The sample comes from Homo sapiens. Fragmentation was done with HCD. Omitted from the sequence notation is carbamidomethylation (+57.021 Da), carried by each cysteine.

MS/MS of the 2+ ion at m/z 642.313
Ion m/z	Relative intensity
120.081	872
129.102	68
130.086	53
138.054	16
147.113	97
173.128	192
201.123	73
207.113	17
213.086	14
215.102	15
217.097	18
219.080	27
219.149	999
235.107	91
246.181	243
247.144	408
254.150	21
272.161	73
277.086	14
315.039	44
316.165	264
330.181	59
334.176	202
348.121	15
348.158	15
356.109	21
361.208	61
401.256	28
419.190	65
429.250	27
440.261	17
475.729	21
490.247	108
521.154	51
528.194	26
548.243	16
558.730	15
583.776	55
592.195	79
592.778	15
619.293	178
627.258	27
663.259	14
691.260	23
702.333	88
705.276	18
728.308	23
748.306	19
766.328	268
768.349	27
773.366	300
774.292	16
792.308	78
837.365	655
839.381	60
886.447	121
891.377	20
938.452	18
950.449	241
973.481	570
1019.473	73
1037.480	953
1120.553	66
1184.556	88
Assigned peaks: Imm-F 120.081 | y1-H2O 129.102 | y1-NH3 130.086 | y1 147.113 | int(SL-CO) 173.128 | int(SL) 201.123 | int(FS-CO) 207.113 | int(DV) 215.102 | int(FS-H2O) 217.097 | int(AM(ox)) 219.080 | a2 219.149 | int(FS) 235.107 | y2 246.181 | b2 247.144 | int(SLA-H2O) 254.150 | int(SLA) 272.161 | int(M(ox)E) 277.086 | b3-H2O 316.165 | b3 334.176 | int(AM(ox)E) 348.121 | y3 361.208 | y7++ 419.190 | b4-H2O 429.250 | y8++ 475.729 | y4 490.247 | int(M(ox)EED) 521.154 | y10-H2O++ 583.776 | y10++ 592.778 | y5 619.293 | y6-CH4SO 702.333 | y6 766.328 | y7-CH4SO 773.366 | y7 837.365 | y8-CH4SO 886.447 | y8 950.449 | y9-CH4SO 973.481 | y9-H2O 1019.473 | y9 1037.480 | y10-CH4SO 1120.553 | y10 1184.556
Shortlist: {"VFSLAM(ox)EEDVK": "confident, 99%"}
Calculated monoisotopic mass: 1282.6115 Da
Matched intensity: 92%
Cleavages seen: 10 of 10
Taxon: Homo sapiens
Observed mass: 1282.611 Da
Residues whose order the peaks leave open: none